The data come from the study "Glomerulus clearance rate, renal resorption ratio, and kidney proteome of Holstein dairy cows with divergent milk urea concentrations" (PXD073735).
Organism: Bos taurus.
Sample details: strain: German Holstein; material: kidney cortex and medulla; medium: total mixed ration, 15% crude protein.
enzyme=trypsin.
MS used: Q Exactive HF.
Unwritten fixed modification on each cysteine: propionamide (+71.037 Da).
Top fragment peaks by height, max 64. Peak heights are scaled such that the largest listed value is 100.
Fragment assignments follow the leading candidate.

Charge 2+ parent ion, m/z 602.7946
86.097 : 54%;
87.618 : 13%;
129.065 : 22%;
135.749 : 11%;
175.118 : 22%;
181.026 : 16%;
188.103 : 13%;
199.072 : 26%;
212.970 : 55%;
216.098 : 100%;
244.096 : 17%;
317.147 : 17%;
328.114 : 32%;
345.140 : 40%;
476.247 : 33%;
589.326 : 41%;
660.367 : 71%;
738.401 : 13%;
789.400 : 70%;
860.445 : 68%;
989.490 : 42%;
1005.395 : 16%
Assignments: 175.118 is y1+ +R, 476.247 is y4+ +ETA, 589.326 is y5+ +I, 660.367 is y6+ +A, 789.400 is y7+ +Q(deam), 860.445 is y8+ +A, 989.490 is y9+ +E, 216.098 is b2+ +TN, 345.140 is b3+ +E, 199.072 is b2-NH3+, 328.114 is b3-NH3+, 188.103 is a2+, 317.147 is a3+, 86.097 is immonium L/I
Best match: TNEAQ(deam)AIETAR
How sure: almost certain
Modifications: deamidation on Q5; Elemental formula: C48H81N15O21; Theoretical neutral mass: 1203.5731 Da; Precursor error: +1.2 ppm; Share of listed intensity explained: 79%; Bond coverage: 7 of 10; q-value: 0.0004; Source protein: Ubiquitin-conjugating enzyme E2 N (UBE2N, Q0P5K3); Position in protein: 131-141; Neutral mass: 1203.575 Da